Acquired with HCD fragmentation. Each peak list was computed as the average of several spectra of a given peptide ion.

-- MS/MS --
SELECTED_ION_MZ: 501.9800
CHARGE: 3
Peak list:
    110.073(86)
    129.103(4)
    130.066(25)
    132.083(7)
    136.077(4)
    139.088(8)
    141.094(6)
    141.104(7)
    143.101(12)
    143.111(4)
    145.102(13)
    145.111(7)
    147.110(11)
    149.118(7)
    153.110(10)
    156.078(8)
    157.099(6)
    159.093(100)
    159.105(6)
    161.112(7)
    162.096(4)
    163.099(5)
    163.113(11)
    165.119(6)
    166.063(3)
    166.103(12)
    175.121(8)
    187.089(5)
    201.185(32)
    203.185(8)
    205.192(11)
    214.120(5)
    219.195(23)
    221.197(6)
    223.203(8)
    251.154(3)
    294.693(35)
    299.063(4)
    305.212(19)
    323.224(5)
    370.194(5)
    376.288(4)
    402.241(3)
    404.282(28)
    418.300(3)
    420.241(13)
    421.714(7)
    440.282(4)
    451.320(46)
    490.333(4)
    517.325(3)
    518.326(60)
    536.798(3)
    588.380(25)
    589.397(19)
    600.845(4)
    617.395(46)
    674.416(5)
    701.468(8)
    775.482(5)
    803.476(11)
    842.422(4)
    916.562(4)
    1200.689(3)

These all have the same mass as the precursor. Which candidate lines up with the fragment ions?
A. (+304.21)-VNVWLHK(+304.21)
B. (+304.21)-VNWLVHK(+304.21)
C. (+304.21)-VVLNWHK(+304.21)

A, namely (+304.21)-VNVWLHK(+304.21). b and y ion matches: 9 for A, 6 for B and 5 for C.

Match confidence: confident
Peak assignments:
- 451.320: y1
- 588.380: y2
- 294.693: y2²⁺
- 701.468: y3
- 404.282: b1
- 518.326: b2
- 617.395: b3
- 803.476: b4
- 916.562: b5
- 376.288: a1
- 490.333: a2
- 589.397: a3
- 775.482: a4
- 214.120: int(NV)
- 251.154: int(LH)
- 110.073: imm. H
- 159.093: imm. W
- 305.212: whole tag